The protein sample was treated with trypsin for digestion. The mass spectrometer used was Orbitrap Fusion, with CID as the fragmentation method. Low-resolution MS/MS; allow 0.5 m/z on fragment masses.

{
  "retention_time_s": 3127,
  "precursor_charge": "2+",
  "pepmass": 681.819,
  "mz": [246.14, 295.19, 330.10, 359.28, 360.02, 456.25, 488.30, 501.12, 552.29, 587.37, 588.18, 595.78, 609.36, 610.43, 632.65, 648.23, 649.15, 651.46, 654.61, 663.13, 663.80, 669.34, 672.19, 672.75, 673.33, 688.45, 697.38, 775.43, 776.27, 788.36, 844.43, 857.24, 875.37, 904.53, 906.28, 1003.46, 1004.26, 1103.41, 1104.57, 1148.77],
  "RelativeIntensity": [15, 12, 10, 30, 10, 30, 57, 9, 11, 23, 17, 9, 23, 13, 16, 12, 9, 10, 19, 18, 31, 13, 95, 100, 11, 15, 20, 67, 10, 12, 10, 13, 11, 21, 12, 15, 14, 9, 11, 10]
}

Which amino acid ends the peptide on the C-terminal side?
R, that is, arginine.

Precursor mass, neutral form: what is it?
With 1.00728 as the proton mass, (m/z − 1.00728) × 2 = 1361.623 Da.

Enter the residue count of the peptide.
12 residues long.

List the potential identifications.
VDDEESTVELAR [very high, 99%]

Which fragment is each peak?
  246.14 y2
  359.28 y3
  488.30 y4
  587.37 y5
  688.45 y6
  775.43 y7
  904.53 y8
  330.10 b3
  588.18 b5
  875.37 b8
  672.75 p-H2O^2+

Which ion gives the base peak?
mz=672.75; ion=p-H2O^2+; description=the whole peptide after loss of water

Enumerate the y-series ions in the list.
y2, y3, y4, y5, y6, y7 and y8.